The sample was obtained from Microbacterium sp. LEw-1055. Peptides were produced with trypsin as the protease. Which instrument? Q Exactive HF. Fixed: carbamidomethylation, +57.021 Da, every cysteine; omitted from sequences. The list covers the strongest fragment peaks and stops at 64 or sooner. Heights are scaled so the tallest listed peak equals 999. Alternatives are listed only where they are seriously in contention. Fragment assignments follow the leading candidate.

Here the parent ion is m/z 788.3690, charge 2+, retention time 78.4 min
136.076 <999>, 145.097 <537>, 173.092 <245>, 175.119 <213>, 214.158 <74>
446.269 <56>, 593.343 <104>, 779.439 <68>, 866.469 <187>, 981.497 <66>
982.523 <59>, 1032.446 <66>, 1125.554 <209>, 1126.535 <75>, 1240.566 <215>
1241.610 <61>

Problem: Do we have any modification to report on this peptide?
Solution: No reportable modification.

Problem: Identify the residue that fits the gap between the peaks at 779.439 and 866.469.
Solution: The distance between the peaks is 87.030, which fits the residue mass of serine (S), 87.032.

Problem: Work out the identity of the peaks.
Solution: y1 +R = 175.119, y4 +SLA = 446.269, y5 +F = 593.343, y7 +SV = 779.439, y8 +S = 866.469, y9 +D = 981.497, y11 +GS = 1125.554, y12 +D = 1240.566, b2 +TA = 173.092, a2 = 145.097, immonium Y = 136.076

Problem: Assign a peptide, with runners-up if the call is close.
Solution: TAYDGSDSSVFSLAR (prob. 99%)

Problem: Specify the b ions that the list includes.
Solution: b2.

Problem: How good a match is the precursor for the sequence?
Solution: Since the calculated m/z is 788.3679, the error works out to +1.4 ppm.

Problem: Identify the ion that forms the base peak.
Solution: Ion: immonium Y. m/z: 136.076. Corresponds to the immonium ion of tyrosine.

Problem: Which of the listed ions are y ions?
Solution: y1, y4, y5, y7, y8, y9, y11 and y12.